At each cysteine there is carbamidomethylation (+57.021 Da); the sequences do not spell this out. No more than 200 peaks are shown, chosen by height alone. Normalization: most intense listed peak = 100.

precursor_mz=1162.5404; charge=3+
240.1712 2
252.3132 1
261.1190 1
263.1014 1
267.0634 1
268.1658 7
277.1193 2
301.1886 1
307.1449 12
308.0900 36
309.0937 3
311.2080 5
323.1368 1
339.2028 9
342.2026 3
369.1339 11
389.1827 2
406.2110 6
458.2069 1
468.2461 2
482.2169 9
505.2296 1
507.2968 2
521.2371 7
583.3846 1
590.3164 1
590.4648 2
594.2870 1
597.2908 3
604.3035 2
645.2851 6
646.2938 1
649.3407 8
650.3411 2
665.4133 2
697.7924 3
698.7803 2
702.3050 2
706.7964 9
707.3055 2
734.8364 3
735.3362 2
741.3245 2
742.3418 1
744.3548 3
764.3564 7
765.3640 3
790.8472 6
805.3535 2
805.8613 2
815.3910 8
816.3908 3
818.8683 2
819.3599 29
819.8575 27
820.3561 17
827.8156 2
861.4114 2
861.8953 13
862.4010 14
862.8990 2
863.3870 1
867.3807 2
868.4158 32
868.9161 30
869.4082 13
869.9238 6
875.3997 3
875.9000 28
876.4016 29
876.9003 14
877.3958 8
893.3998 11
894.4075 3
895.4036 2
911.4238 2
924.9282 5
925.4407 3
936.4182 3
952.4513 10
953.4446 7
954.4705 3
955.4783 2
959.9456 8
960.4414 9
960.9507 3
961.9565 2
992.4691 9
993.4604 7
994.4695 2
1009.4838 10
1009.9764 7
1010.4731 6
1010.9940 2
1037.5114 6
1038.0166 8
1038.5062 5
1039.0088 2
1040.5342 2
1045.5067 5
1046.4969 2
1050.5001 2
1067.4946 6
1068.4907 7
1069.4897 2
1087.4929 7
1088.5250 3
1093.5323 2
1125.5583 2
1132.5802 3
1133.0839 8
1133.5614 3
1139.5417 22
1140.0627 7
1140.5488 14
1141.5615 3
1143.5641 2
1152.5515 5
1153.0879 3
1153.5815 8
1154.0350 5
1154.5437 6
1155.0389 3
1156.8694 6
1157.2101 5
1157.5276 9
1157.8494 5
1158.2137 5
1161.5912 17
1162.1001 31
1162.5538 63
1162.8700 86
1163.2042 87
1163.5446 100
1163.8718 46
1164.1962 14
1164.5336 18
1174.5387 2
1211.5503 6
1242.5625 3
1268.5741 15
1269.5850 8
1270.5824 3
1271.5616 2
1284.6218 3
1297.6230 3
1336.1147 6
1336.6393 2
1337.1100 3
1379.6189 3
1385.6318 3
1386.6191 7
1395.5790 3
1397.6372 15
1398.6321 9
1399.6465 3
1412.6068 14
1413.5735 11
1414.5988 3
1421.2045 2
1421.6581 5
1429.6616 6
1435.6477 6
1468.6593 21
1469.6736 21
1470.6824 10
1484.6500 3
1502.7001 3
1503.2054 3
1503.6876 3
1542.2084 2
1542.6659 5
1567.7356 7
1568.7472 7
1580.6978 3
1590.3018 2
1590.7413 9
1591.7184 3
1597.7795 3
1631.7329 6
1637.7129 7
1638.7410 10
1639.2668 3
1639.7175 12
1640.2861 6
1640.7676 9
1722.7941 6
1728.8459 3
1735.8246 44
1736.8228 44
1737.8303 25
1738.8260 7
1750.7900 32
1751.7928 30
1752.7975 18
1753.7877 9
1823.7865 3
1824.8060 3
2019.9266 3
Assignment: AHCIYGLHN(+0.98)DETPAGLPAVAEEFVEDKDVCK
Chance of being right: 95%
Other candidates: -
PTMs: deamidation on N9 | Theoretical neutral mass: 3484.5915 Da | Matched intensity: 50% | Bond coverage: 26 of 30 | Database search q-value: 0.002 | From protein: Albumin (ALB, P49065) | Position in protein: 311-341 | Residues the ladder does not order: A1-H2, E11-T12, P13-A14, C30-K31
Fragment annotation:
y4²⁺	261.1190
internal GLP	268.1658
internal EF	277.1193
y2	307.1449
internal PAGL	339.2028
b3	369.1339
y3-NH3	389.1827
y3	406.2110
internal PAVAE	468.2461
b4	482.2169
internal EEFV	505.2296
internal PAGLPA	507.2968
y4	521.2371
internal PAVAEE	597.2908
b5	645.2851
b5 iso1	646.2938
y5	649.3407
y5 iso1	650.3411
b12-H2O²⁺	697.7924
b6	702.3050
b12²⁺	706.7964
y12²⁺	734.8364
y12²⁺ iso1	735.3362
y6	764.3564
y6 iso1	765.3640
b14²⁺	790.8472
b7	815.3910
b7 iso1	816.3908
b15²⁺	819.3599
b15²⁺ iso1	819.8575
b15²⁺ iso2	820.3561
b16-NH3²⁺	867.3807
y15²⁺	868.4158
y15²⁺ iso1	868.9161
y7-H2O	875.3997
b16²⁺	875.9000
b16²⁺ iso1	876.4016
b16²⁺ iso2	876.9003
b16²⁺ iso3	877.3958
y7	893.3998
y7 iso1	894.4075
y7 iso2	895.4036
b8	952.4513
b18²⁺	959.9456
b18²⁺ iso1	960.4414
b18²⁺ iso2	960.9507
y8	992.4691
b19²⁺	1009.4838
y19²⁺	1037.5114
y19²⁺ iso1	1038.0166
b9	1067.4946
b9 iso1	1068.4907
b9 iso2	1069.4897
y9	1139.5417
y9 iso1	1140.5488
y9 iso2	1141.5615
y21-H2O²⁺	1143.5641
y21²⁺	1152.5515
precursor-NH3³⁺	1156.8694
precursor-NH3³⁺ iso1	1157.2101
y10	1268.5741
y10 iso1	1269.5850
y10 iso2	1270.5824
y24²⁺	1336.1147
y11-H2O	1379.6189
b12-NH3	1395.5790
y11	1397.6372
y11 iso1	1398.6321
y11 iso2	1399.6465
b12	1412.6068
y12	1468.6593
y12 iso1	1469.6736
y12 iso2	1470.6824
y27²⁺	1502.7001
y27²⁺ iso1	1503.2054
y13	1567.7356
y13 iso1	1568.7472
b14	1580.6978
b15	1637.7129
y14	1638.7410
y29²⁺	1639.2668
a16	1722.7941
y15	1735.8246
y15 iso1	1736.8228
y15 iso2	1737.8303
y15 iso3	1738.8260
b16	1750.7900
b16 iso1	1751.7928
b16 iso2	1752.7975
b16 iso3	1753.7877

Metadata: Experimental condition: organism: Ixodes scapularis; material: saliva. Peptides were generated by digestion with trypsin. The experiment used Q Exactive as its mass spectrometer.